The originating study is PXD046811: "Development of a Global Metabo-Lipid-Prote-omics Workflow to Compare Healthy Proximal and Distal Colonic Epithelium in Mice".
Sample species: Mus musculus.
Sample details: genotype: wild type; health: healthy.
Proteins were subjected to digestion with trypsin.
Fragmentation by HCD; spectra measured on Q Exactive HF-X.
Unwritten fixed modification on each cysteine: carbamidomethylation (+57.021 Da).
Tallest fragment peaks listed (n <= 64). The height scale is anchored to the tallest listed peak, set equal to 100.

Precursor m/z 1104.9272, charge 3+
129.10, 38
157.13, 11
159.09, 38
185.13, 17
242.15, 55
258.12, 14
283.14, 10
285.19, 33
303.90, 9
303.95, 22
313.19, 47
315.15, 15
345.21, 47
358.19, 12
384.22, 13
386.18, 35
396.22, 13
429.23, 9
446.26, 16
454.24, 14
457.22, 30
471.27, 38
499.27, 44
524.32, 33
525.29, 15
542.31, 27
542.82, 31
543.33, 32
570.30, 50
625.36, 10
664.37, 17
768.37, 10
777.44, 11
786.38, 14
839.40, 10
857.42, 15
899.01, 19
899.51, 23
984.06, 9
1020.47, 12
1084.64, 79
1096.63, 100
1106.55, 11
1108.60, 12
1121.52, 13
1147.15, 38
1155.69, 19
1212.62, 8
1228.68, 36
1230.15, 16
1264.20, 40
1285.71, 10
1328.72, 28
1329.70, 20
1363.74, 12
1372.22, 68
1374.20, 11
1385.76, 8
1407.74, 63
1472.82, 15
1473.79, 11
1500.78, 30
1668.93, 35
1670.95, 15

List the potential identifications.
LAGAWASEAYTPQGLKPVSTEAPPIIFATPTK (99%)

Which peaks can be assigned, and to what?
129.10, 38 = y1-H2O
157.13, 11 = a2
159.09, 38 = W immonium
185.13, 17 = b2
242.15, 55 = b3
258.12, 14 = internal AW
283.14, 10 = internal PQG
285.19, 33 = a4
303.90, 9 = unknown
303.95, 22 = unknown
313.19, 47 = b4
315.15, 15 = internal GAW
345.21, 47 = y3
358.19, 12 = unknown
384.22, 13 = unknown
386.18, 35 = internal AGAW
396.22, 13 = internal PQGL
429.23, 9 = y4-NH3
446.26, 16 = y4
454.24, 14 = unknown
457.22, 30 = unknown
471.27, 38 = a5
499.27, 44 = b5
524.32, 33 = internal PQGLK
525.29, 15 = unknown
542.31, 27 = a6
542.82, 31 = y10++
543.33, 32 = y10++ isotope
570.30, 50 = b6
625.36, 10 = unknown
664.37, 17 = y6
768.37, 10 = b8-H2O
777.44, 11 = y7
786.38, 14 = b8
839.40, 10 = b9-H2O
857.42, 15 = b9
899.01, 19 = y17++
899.51, 23 = y17++ isotope
984.06, 9 = y19++
1020.47, 12 = b10
1084.64, 79 = y10
1096.63, 100 = y21++
1106.55, 11 = b22-NH3++
1108.60, 12 = unknown
1121.52, 13 = b11
1147.15, 38 = y22++
1155.69, 19 = y11
1212.62, 8 = unknown
1228.68, 36 = y23++
1230.15, 16 = unknown
1264.20, 40 = y24++
1285.71, 10 = unknown
1328.72, 28 = y25++
1329.70, 20 = unknown
1363.74, 12 = y26-NH3++
1372.22, 68 = y26++
1374.20, 11 = unknown
1385.76, 8 = y13
1407.74, 63 = y27++
1472.82, 15 = y14
1473.79, 11 = unknown
1500.78, 30 = y28++
1668.93, 35 = y16
1670.95, 15 = unknown